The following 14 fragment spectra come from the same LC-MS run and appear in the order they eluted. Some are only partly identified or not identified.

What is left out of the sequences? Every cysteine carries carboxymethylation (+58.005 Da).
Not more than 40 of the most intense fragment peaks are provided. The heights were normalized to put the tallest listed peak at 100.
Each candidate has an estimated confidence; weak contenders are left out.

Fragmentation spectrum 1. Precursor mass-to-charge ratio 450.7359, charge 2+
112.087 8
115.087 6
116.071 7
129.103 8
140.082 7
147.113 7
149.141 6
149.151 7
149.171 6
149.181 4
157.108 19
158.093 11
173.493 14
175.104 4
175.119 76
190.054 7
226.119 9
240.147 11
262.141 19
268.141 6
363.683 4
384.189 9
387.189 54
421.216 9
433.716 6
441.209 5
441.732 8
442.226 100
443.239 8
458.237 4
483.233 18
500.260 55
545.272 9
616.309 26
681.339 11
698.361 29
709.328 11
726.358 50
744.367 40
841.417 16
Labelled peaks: 175.119 y_1 +R; 458.237 y_4 +GPE; 545.272 y_5 +S; 616.309 y_6 +A; 744.367 y_7 +Q; 443.239 b_4; 500.260 b_5 +G; 726.358 b_7 +PE; 363.683 b_7²⁺; 157.108 y_1-H2O; 158.093 y_1-NH3; 384.189 y_3-NH3; 441.209 y_4-NH3; 268.141 b_2-NH3; 483.233 b_5-NH3; 709.328 b_7-NH3; 698.361 a_7; 441.732 parent-H2O²⁺; 442.226 parent-NH3²⁺; 112.087 R-NH3 immonium
Possible identities: {"RQASGPER": "99%"}
Mods: none; Calculated monoisotopic mass: 899.4573 Da; Backbone bonds with an ion: 6 of 7

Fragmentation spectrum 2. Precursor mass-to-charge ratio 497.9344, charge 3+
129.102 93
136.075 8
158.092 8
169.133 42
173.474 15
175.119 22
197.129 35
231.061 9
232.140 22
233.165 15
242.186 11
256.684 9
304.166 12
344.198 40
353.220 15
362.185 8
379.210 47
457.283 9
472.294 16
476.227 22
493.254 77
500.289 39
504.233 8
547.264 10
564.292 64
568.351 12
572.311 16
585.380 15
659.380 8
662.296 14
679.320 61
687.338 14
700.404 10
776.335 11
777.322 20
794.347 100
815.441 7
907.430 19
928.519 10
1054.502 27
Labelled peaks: 175.119 y_1 +R; 232.140 y_2 +G; 379.210 y_3 +F; 493.254 y_4 +N; 564.292 y_5 +A; 679.320 y_6 +D; 794.347 y_7 +D; 907.430 y_8 +I; 1054.502 y_9 +F; 242.186 b_2 +IK; 585.380 b_5 +PVF; 928.519 b_8 +IDD; 158.092 y_1-NH3; 362.185 y_3-NH3; 476.227 y_4-NH3; 547.264 y_5-NH3; 662.296 y_6-NH3; 776.335 y_7-H2O; 777.322 y_7-NH3; 568.351 b_5-NH3; 169.133 int PV-CO; 197.129 int PV; 231.061 int DD; 344.198 int PVF; 457.283 int PVFI; 472.294 int KPVF; 572.311 int PVFID; 687.338 int PVFIDD
Possible identities: {"IKPVFIDDANFGR": "95%"}
Mods: none; Calculated monoisotopic mass: 1490.7882 Da; Backbone bonds with an ion: 10 of 12

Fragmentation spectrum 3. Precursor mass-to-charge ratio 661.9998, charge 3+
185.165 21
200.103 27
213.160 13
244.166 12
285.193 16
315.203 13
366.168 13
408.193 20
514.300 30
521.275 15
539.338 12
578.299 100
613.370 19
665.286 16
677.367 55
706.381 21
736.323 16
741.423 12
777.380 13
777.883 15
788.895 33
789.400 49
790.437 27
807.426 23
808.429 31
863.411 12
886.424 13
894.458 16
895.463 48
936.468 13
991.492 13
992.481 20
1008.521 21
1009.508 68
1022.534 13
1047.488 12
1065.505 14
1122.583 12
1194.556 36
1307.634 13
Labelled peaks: 408.193 y_3 +M[+15.9949]NK; 521.275 y_4 +L; 578.299 y_5 +G; 677.367 y_6 +V; 790.437 y_7 +L; 706.381 b_6; 807.426 b_7 +T; 936.468 b_8 +E; 1065.505 b_9 +E; 1194.556 b_10 +E; 1307.634 b_11 +L; 788.895 b_14²⁺ +VGL; 514.300 y_5-CH4SO; 613.370 y_6-CH4SO; 789.400 b_7-H2O; 1047.488 b_9-H2O; 185.165 int LV-CO; 213.160 int LV
Possible identities: {"FKSETITEEELVGLM[+15.9949]NK": "99%"}
Mods: oxidation on M15; Calculated monoisotopic mass: 1982.9871 Da; Backbone bonds with an ion: 9 of 16

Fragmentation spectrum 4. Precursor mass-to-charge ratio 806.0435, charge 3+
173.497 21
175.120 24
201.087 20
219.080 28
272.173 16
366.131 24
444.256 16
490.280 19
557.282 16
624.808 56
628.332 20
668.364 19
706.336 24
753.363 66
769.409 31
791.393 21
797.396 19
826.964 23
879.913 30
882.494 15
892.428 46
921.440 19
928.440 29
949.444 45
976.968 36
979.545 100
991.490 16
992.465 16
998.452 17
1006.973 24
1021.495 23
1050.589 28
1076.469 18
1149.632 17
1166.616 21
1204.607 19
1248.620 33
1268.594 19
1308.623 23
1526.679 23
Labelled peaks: 175.120 y_1 +R; 557.282 y_5; 791.393 y_7 +YA; 892.428 y_8 +T; 991.490 y_9 +V; 1308.623 y_12 +DTT; 1526.679 y_14 +SM; 219.080 b_2 +M[+15.9949]A
Possible identities: {"M[+15.9949]ASVGLSDISMDTTVTYATSHGR": "90%"}
Mods: oxidation on M1; Calculated monoisotopic mass: 2415.1046 Da; Backbone bonds with an ion: 8 of 22

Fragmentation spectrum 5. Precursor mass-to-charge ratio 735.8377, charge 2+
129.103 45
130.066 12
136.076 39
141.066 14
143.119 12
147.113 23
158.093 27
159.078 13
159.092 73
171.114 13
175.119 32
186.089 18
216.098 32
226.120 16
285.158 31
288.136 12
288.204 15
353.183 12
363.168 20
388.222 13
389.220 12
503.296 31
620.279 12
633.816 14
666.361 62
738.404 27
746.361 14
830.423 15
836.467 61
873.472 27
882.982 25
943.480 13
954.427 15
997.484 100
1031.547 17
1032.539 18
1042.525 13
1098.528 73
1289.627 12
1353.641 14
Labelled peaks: 175.119 y_1 +R; 288.204 y_2 +L; 503.296 y_4 +SQ; 666.361 y_5 +Y; 836.467 y_7 +VA; 997.484 y_8 +C; 1098.528 y_9 +T; 158.093 y_1-NH3; 159.078 a_2; 143.119 int VA-CO; 171.114 int VA; 216.098 int SQ; 288.136 int WT; 136.076 Y immonium; 159.092 W immonium
Possible identities: {"GEWTCVAYSQLR": "99%"}
Mods: only the fixed ones; Calculated monoisotopic mass: 1469.6609 Da; Backbone bonds with an ion: 7 of 11

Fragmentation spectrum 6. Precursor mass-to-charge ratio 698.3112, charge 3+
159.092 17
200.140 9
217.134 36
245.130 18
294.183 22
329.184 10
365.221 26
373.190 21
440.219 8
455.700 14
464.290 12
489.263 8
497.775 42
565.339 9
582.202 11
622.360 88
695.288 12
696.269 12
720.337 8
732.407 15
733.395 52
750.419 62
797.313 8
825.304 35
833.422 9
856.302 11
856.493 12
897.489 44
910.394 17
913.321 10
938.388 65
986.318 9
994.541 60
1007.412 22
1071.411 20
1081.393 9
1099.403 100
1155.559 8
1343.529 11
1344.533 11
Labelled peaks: 294.183 y_2 +FK; 365.221 y_3 +A; 464.290 y_4 +V; 565.339 y_5 +T; 622.360 y_6 +G; 750.419 y_7 +Q; 897.489 y_8 +F; 994.541 y_9 +P; 497.775 y_9²⁺; 1155.559 y_10 +C; 825.304 b_7; 938.388 b_8 +I; 1099.403 b_9 +C; 1343.529 b_11 +PF; 732.407 y_7-H2O; 733.395 y_7-NH3; 489.263 y_9-NH3²⁺; 1081.393 b_9-H2O; 797.313 a_7; 910.394 a_8; 1071.411 a_9; 217.134 int PF-CO; 245.130 int PF; 329.184 int GTVA; 373.190 int PFQ; 159.092 W immonium; 1344.533 b_11 iso1
Possible identities: {"GWGPHCEICPFQGTVAFK": "99%"}
Mods: only the fixed ones; Calculated monoisotopic mass: 2091.9183 Da; Backbone bonds with an ion: 10 of 17

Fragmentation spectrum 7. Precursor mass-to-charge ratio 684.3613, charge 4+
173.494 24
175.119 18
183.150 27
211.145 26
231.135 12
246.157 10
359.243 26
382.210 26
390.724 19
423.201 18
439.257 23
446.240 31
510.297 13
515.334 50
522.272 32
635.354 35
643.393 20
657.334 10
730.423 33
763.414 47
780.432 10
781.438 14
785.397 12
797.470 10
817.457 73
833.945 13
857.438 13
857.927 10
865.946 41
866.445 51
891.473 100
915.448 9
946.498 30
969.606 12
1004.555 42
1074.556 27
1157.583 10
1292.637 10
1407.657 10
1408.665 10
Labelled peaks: 175.119 y_1 +R; 246.157 y_2 +A; 359.243 y_3 +L; 515.334 y_5 +GV; 643.393 y_6 +Q; 730.423 y_7 +S; 817.457 y_8 +S; 946.498 y_9 +E; 1074.556 y_10 +Q; 1292.637 y_12 +AM[+15.9949]; 1407.657 y_13 +D; 865.946 y_16²⁺ +PLL; 423.201 b_4; 522.272 b_5 +V; 635.354 b_6 +L; 763.414 b_7 +Q; 382.210 b_7²⁺; 891.473 b_8 +Q; 446.240 b_8²⁺; 1004.555 b_9 +L; 833.945 y_16-CH4SO²⁺; 857.438 y_16-NH3²⁺; 183.150 int LP-CO; 211.145 int LP; 439.257 int PLLD; 510.297 int PLLDA; 657.334 int PLLDAM[+15.9949]; 866.445 y_16²⁺ iso1; 1408.665 y_13 iso1
Possible identities: {"DAVHVLQQLPLLDAM[+15.9949]QESSQGVLAR": "99%"}
Mods: oxidation on M15; Calculated monoisotopic mass: 2733.4120 Da; Backbone bonds with an ion: 17 of 24; Protein: BPI fold containing family B member 1 (BPIFB1, A0A4X1T1S8)

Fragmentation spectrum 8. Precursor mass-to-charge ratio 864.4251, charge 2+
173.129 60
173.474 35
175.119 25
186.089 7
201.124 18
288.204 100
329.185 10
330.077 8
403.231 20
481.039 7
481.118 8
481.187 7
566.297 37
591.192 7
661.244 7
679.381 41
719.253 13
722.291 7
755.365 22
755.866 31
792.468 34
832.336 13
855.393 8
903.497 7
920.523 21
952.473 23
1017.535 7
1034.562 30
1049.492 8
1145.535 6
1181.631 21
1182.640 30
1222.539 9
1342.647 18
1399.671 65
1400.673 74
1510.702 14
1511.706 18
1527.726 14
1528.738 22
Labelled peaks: 175.119 y_1 +R; 288.204 y_2 +I; 403.231 y_3 +D; 566.297 y_4 +Y; 679.381 y_5 +L; 792.468 y_6 +L; 920.523 y_7 +Q; 1034.562 y_8 +N; 1181.631 y_9 +F; 1342.647 y_10 +C; 1399.671 y_11 +G; 1527.726 y_12 +Q; 201.124 b_2 +TV; 329.185 b_3 +Q; 1049.492 b_9; 903.497 y_7-NH3; 1017.535 y_8-NH3; 1510.702 y_12-NH3; 755.365 y_12-H2O²⁺; 755.866 y_12-NH3²⁺; 1145.535 b_10-NH3; 173.129 a_2; 186.089 int QG; 1182.640 y_9 iso1; 1400.673 y_11 iso1; 1511.706 y_12-NH3 iso1; 1528.738 y_12 iso1
Possible identities: {"TVQGCFNQLLYDIR": "99%"}
Mods: only the fixed ones; Calculated monoisotopic mass: 1726.8349 Da; Backbone bonds with an ion: 12 of 13

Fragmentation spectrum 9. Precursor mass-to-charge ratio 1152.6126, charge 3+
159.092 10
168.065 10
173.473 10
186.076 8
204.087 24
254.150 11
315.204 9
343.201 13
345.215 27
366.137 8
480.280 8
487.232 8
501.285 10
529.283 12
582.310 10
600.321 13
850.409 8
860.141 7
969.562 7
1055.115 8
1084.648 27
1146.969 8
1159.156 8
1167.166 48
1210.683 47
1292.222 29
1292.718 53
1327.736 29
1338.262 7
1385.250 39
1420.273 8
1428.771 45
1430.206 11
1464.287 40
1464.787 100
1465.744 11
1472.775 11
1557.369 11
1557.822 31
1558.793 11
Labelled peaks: 345.215 y_3 +PTK; 1084.648 y_10; 969.562 y_18²⁺; 1167.166 y_22²⁺; 1210.683 y_23²⁺ +S; 1292.222 y_24²⁺ +Y; 1327.736 y_25²⁺ +A; 1385.250 y_26²⁺ +D; 1428.771 y_27²⁺ +S; 1464.287 y_28²⁺ +A; 343.201 b_4; 529.283 b_5 +W; 600.321 b_6 +A; 1420.273 y_27-NH3²⁺; 254.150 b_3-H2O; 582.310 b_6-H2O; 315.204 a_4; 501.285 a_5; 159.092 W immonium; 1292.718 y_24²⁺ iso1; 1464.787 y_28²⁺ iso1
Possible identities: {"LTGAWASDAYSPQGLRPLVSTEAPPIIFATPTK": "90%"}
Mods: none; Calculated monoisotopic mass: 3454.8137 Da; Backbone bonds with an ion: 11 of 32

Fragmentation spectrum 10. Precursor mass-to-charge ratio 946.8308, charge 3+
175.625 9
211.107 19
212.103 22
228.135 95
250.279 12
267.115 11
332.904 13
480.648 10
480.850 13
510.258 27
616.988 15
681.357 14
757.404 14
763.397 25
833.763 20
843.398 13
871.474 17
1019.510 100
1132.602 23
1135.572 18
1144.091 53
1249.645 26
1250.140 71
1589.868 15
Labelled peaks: 1019.510 y_8; 510.258 y_8²⁺; 1132.602 y_9 +L; 1144.091 y_20²⁺; 1249.645 y_22²⁺ +PN; 228.135 b_2 +LN; 1135.572 y_20-NH3²⁺; 211.107 b_2-NH3; 1250.140 b_23-H2O²⁺; 212.103 int PN
Possible identities: {"LNIPNPSQTSVVVEDLLPNHSYVFR": "60%"}

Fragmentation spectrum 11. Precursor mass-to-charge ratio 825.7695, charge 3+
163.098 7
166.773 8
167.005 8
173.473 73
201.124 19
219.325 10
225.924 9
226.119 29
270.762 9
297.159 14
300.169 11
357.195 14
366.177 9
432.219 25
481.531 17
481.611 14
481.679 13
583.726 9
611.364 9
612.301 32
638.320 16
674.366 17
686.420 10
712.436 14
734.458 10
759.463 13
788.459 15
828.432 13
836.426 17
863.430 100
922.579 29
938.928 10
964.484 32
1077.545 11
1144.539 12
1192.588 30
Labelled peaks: 638.320 y_5; 863.430 y_7 +PQ; 432.219 y_7²⁺; 964.484 y_8 +T; 1077.545 y_9 +L; 1192.588 y_10 +D; 300.169 b_2 +IW; 357.195 b_3 +G; 674.366 b_6 +LGF; 836.426 y_15-NH3²⁺; 297.159 int PQA; 612.301 int PQASID
Possible identities: {"IWGLGFLPQASIDLTPQTFNEK": "90%"}
Mods: none; Calculated monoisotopic mass: 2474.2846 Da; Backbone bonds with an ion: 8 of 21

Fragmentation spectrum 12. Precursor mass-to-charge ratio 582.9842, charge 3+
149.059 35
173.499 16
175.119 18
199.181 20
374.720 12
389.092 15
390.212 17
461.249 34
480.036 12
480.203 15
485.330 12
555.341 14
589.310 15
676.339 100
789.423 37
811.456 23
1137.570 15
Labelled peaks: 175.119 y_1 +R; 390.212 y_3 +SQ; 461.249 y_4 +A; 589.310 y_5 +Q; 676.339 y_6 +S; 789.423 y_7 +L; 811.456 b_8; 199.181 a_2
Possible identities: {"LLDAVVEAFLSQASQR": "90%"}
Mods: none; Calculated monoisotopic mass: 1745.9312 Da; Backbone bonds with an ion: 7 of 15

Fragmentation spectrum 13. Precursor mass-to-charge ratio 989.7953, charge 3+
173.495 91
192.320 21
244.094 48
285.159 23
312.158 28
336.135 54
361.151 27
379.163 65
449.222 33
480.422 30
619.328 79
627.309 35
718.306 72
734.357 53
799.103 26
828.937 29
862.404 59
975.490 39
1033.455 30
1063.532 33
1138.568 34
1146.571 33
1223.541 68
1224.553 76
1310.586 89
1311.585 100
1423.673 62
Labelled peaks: 336.135 y_2 +CR; 449.222 y_3 +I; 619.328 y_5 +GL; 734.357 y_6 +D; 862.404 y_7 +Q; 975.490 y_8 +L; 1223.541 y_10 +CS; 1310.586 y_11 +S; 1423.673 y_12 +L; 244.094 b_3 +ADG; 718.306 b_7; 1033.455 b_10 +SID; 285.159 int QVG; 312.158 int PDV; 1224.553 y_10 iso1; 1311.585 y_11 iso1
Possible identities: {"ADGYPDVSIDQVGQVLSCSLQDGLICR": "90%"}
Mods: only the fixed ones; Calculated monoisotopic mass: 2966.3638 Da; Backbone bonds with an ion: 12 of 26; Protein: Mucin 5B, oligomeric mucus/gel-forming (MUC5B, A0A8W4FBP7)

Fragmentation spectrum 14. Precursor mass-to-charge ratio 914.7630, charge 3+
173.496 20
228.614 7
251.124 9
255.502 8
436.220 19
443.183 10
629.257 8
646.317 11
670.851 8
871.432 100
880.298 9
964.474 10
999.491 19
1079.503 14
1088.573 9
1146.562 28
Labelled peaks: 646.317 y_6; 871.432 y_8 +PQ; 436.220 y_8²⁺; 999.491 y_9 +Q; 1146.562 y_10 +F; 964.474 b_9; 1079.503 b_10 +D; 251.124 a_2
Possible identities: {"MFTSGIDLVDMASDIFQPQGEDVAR": "90%"}
Mods: none; Calculated monoisotopic mass: 2741.2677 Da; Backbone bonds with an ion: 6 of 24

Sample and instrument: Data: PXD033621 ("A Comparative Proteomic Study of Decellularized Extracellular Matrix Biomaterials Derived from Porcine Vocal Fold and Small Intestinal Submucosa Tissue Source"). Taxonomy: Sus scrofa. The digestion used trypsin. The instrument used was Orbitrap Fusion.